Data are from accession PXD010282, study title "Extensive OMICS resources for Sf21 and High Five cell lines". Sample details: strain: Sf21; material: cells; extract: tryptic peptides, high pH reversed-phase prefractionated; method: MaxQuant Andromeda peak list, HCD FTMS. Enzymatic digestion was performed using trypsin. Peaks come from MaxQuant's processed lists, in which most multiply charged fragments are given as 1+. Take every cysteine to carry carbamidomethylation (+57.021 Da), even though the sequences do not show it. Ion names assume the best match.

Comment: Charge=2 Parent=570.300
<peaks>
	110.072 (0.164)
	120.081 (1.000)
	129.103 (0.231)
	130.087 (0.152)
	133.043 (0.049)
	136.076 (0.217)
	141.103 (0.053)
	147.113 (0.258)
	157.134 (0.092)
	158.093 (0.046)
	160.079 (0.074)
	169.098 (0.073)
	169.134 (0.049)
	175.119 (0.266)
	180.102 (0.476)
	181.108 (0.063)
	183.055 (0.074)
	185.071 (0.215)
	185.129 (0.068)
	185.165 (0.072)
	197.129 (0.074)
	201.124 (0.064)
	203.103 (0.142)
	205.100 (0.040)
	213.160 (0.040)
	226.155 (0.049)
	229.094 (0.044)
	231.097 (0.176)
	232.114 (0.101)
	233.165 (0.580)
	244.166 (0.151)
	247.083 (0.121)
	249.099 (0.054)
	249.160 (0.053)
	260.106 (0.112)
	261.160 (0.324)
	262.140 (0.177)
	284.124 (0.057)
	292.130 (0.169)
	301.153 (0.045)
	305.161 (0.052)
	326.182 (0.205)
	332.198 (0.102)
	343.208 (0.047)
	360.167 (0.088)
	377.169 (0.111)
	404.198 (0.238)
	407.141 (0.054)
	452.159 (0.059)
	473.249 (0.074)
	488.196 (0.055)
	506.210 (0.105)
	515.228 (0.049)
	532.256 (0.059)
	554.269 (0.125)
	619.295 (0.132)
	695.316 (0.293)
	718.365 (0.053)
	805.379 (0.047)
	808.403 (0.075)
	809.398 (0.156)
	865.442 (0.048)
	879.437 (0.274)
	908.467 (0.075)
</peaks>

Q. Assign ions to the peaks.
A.
y1+ +K: 147.113
y2+ +P: 244.166
y3+ +C: 404.198
y4+ +Q: 532.256
y5+ +Y: 695.316
y6+ +L: 808.403
y7+ +A: 879.437
b2+ +FL: 261.160
b3+ +A: 332.198
y1-H2O+: 129.103
y1-NH3+: 130.087
y2-H2O+: 226.155
y4-NH3+: 515.228
a2+: 233.165
int(LA-CO): 157.134
int(LA): 185.129
int(YQ): 292.130
int(YQC): 452.159
imm. F: 120.081
imm. C(cam): 133.043
imm. Y: 136.076

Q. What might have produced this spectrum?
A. FLALYQCPK (0.99)

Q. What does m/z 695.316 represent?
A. mz=695.316; ion=y5+; description=the last 5 residues (YQCPK), charge 1+

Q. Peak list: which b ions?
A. b2 and b3.

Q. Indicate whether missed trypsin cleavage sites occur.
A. Missed cleavages: none.

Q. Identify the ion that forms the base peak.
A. m/z 120.081, ion imm. F, the immonium ion of phenylalanine.